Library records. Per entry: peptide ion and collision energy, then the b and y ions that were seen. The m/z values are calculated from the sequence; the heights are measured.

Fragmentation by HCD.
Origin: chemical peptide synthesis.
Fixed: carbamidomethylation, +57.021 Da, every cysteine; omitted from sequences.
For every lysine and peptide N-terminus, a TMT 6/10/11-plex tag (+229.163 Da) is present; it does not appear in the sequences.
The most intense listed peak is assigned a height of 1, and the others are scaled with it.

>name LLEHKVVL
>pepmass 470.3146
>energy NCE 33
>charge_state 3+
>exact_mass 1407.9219
231.170(0.10) (y2)
343.254(0.05) (b1)
361.724(1.00) (b4²⁺)
456.338(0.10) (b2)
540.352(0.49) (b5²⁺)
585.381(0.56) (b3)
589.887(0.20) (b6²⁺)
639.421(0.02) (b7²⁺)
687.497(0.07) (y4)
//

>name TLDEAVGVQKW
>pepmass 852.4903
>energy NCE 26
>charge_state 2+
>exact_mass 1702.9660
559.329(0.80) (b3)
562.355(0.20) (y2)
688.371(0.20) (b4)
690.414(0.20) (y3)
750.445(0.80) (b10²⁺)
759.409(0.60) (b5)
846.503(1.00) (y5)
858.477(0.60) (b6)
945.572(0.20) (y6)
1014.567(0.40) (b8)
1016.609(0.40) (y7)
1142.625(0.20) (b9)
1145.652(0.80) (y8)
1260.679(0.20) (y9)
//

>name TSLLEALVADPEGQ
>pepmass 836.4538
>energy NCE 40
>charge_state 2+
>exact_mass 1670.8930
147.076(0.18) (y1)
204.098(0.22) (y2)
331.218(0.13) (b1)
333.140(0.06) (y3)
418.250(0.24) (b2)
430.193(0.48) (y4)
531.334(0.48) (b3)
545.220(0.05) (y5)
644.418(0.42) (b4)
773.461(0.90) (b5)
844.498(1.00) (b6)
957.582(0.43) (b7)
1056.650(0.11) (b8)
1127.687(0.03) (b9)
1242.714(0.07) (b10)
//